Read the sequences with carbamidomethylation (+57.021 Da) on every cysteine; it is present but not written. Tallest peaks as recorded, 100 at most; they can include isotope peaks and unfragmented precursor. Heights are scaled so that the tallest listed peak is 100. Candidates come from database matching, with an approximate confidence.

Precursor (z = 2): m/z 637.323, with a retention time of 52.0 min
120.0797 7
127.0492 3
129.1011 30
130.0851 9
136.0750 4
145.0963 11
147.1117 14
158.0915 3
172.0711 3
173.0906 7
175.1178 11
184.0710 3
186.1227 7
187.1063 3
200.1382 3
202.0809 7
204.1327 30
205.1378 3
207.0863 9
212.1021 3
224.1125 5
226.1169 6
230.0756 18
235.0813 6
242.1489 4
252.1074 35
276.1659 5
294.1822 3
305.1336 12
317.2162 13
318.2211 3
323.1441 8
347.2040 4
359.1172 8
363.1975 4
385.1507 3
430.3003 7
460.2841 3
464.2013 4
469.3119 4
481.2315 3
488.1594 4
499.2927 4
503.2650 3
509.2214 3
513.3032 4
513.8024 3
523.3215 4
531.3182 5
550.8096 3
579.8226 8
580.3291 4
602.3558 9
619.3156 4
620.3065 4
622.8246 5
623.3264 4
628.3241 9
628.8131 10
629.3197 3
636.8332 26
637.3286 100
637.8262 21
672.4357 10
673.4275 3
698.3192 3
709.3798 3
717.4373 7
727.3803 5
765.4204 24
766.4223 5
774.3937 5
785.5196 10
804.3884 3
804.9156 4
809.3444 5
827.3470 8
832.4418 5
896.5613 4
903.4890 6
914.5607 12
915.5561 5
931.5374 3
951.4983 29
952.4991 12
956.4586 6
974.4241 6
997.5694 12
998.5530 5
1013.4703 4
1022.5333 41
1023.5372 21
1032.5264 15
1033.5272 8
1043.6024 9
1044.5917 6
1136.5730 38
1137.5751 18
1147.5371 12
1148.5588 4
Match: HNAWYAALATR
ID confidence: confident
Modified residues: none
Monoisotopic mass: 1272.6364 Da
Intensity explained: 33%
Cleavages seen: 10 of 10
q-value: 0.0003
Species: Homo sapiens
Identified fragments:
ion	m/z
y9	1022.5333
y10	1136.5730
b2	252.1074
y8	951.4983
y7	765.4204
y9 13C	1023.5372
y10 13C	1137.5751
y8 13C	952.4991
b3-H2O	305.1336
y1	175.1178
parent-NH3 2+	628.8131
y6	602.3558
b3	323.1441
b2-NH3	235.0813
y7 13C	766.4223
y2	276.1659
y5	531.3182
a2	224.1125
imm. Y	136.0750
y3	347.2040
y4	460.2841
b4	509.2214
parent-NH3 2+ 13C	629.3197
y1-NH3	158.0915

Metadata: The sample was prepared from Homo sapiens. Protein digestion was performed with trypsin. Measured on Orbitrap Fusion Lumos.